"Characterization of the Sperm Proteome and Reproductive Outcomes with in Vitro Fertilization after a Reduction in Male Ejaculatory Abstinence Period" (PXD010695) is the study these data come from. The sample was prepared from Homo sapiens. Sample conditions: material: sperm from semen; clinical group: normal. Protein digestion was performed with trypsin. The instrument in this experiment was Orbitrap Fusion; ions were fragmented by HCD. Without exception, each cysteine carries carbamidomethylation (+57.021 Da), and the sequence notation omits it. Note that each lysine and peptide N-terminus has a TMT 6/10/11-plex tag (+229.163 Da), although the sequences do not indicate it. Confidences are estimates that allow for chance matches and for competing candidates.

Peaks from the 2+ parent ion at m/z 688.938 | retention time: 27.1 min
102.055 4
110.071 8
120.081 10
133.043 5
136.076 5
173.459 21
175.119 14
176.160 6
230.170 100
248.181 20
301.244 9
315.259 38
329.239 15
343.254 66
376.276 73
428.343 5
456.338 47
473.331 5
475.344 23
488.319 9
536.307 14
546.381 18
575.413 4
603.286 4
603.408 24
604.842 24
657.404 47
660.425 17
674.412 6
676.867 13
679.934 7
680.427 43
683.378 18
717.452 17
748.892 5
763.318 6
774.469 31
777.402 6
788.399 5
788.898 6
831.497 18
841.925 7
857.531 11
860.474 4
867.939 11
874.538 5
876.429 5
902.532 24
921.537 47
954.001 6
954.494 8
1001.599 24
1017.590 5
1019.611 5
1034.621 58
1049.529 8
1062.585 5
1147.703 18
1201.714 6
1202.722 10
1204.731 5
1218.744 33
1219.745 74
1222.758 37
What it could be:
#1 ILFNNAVK [99%]
PTMs: only the fixed ones; Calculated mass: 1375.8593 Da; Intensity explained: 57%; Cleavages seen: 7 of 7; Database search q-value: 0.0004; Precursor neutral mass: 1375.861 Da; Order not shown by the fragments: none
Annotation: 230.170 intact tag | 376.276 y1 | 343.254 b1 | 1034.621 y7 | 921.537 y6 | 456.338 b2 | 680.427 precursor-NH3++ | 315.259 a1 | 774.469 y5 | 603.408 b3 | 902.532 b6 | 1001.599 b7 | 475.344 y2 | 831.497 b5 | 546.381 y3 | 660.425 y4 | 717.452 b4 | 120.081 Imm-F | 679.934 precursor-H2O++ | 874.538 a6 | 428.343 a2 | 1017.590 y7-NH3 | 575.413 a3